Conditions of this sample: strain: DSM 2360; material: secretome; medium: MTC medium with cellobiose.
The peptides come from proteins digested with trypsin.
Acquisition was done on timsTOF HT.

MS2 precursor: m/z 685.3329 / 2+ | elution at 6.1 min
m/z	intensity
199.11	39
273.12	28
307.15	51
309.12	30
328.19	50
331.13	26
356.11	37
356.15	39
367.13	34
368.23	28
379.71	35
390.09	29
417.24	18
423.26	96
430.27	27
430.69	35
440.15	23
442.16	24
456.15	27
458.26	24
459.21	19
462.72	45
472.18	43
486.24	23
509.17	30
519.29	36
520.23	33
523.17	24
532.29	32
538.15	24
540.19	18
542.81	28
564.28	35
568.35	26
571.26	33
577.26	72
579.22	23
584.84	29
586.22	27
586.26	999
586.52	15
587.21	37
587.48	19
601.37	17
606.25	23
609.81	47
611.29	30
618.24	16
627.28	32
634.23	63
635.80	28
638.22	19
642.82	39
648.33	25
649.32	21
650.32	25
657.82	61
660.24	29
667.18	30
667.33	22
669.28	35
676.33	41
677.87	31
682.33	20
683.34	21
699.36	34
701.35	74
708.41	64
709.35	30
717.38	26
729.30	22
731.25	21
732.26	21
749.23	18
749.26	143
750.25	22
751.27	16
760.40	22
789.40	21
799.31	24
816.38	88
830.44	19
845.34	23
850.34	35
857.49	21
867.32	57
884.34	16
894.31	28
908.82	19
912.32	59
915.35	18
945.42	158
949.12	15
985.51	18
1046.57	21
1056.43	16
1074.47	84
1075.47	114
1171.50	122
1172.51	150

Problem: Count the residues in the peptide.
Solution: A total of 11 residues.

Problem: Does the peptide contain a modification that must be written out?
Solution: No, none.

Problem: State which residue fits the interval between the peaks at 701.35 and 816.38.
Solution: The spacing of 115.03 matches aspartate (D), whose residue mass is 115.03.

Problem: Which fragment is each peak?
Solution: 586.26 y9++, 945.42 y7, 1172.51 y9 isotope, 749.26 internal PEEDYD, 1171.50 y9, 423.26 y3, 816.38 y6, 1074.47 y8, 701.35 y5, 577.26 y9-H2O++, 676.33 parent-H2O++, 356.15 internal PEE, 627.28 y10-NH3++, 635.80 y10++, 442.16 internal YDY, 523.17 internal EDYD, 683.34 y5-H2O

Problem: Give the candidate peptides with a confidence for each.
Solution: {"VVPEEDYDYIK": "99%"}

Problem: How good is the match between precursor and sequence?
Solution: The theoretical m/z is 685.3297, which gives an error of +4.6 ppm.

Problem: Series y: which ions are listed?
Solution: y3, y5, y6, y7, y8, y9 and y10.

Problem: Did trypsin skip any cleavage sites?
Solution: No site was missed.